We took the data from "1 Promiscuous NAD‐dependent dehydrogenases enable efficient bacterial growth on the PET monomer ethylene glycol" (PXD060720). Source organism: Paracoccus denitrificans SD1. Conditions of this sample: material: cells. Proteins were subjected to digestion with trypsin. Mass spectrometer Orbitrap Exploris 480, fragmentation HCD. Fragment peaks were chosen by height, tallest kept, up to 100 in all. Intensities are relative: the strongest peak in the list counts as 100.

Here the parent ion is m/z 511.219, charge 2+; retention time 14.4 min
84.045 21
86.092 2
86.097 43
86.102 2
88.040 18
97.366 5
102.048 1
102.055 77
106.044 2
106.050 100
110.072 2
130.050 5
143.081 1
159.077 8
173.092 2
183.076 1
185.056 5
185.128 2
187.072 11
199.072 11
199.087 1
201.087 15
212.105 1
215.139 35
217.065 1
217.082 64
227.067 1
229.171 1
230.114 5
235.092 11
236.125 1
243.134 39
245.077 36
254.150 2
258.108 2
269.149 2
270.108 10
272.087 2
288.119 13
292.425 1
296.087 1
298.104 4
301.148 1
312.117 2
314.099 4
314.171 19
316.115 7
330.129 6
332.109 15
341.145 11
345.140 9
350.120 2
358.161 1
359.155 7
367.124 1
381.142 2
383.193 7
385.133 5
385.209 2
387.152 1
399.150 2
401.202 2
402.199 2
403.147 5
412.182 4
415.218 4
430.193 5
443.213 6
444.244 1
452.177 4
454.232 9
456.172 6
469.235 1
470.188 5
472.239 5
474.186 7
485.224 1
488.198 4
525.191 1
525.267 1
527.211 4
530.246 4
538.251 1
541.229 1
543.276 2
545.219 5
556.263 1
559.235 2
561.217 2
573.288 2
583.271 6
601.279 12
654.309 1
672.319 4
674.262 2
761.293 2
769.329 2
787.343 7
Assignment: LEAESAADES
Assignment confidence: secure, 99%
Modifications: none; Matched intensity: 81%; Source protein: Large ribosomal subunit protein bL17 (rplQ, A1B053); Location: 131-140; Order not shown by the fragments: L1-E2
Marked peaks: [(84.045, "Imm-E-H2O"), (86.097, "Imm-L/I"), (88.040, "y1-H2O"), (102.055, "Imm-E"), (106.050, "y1"), (143.081, "AA internal"), (159.077, "SA internal"), (173.092, "EA-CO internal"), (183.076, "EA-H2O internal"), (187.072, "AD internal"), (201.087, "EA internal"), (212.105, "SAA-H2O internal"), (215.139, "a2"), (217.082, "y2-H2O"), (227.067, "DE-H2O internal"), (230.114, "SAA internal"), (235.092, "y2"), (243.134, "b2"), (245.077, "DE internal"), (258.108, "AAD internal"), (270.108, "AES-H2O internal"), (288.119, "AES internal"), (298.104, "ADE-H2O internal"), (312.117, "EAE-H2O internal"), (314.171, "b3"), (316.115, "ADE internal"), (330.129, "EAE internal"), (332.109, "y3-H2O"), (345.140, "SAAD internal"), (350.120, "y3"), (359.155, "AESA internal"), (387.152, "AADE internal"), (403.147, "y4-H2O"), (415.218, "a4"), (443.213, "b4"), (474.186, "y5-H2O"), (530.246, "b5"), (561.217, "y6-H2O"), (573.288, "a6"), (583.271, "b6-H2O"), (601.279, "b6"), (654.309, "b7-H2O"), (672.319, "b7"), (761.293, "y8-H2O"), (769.329, "b8-H2O"), (787.343, "b8")]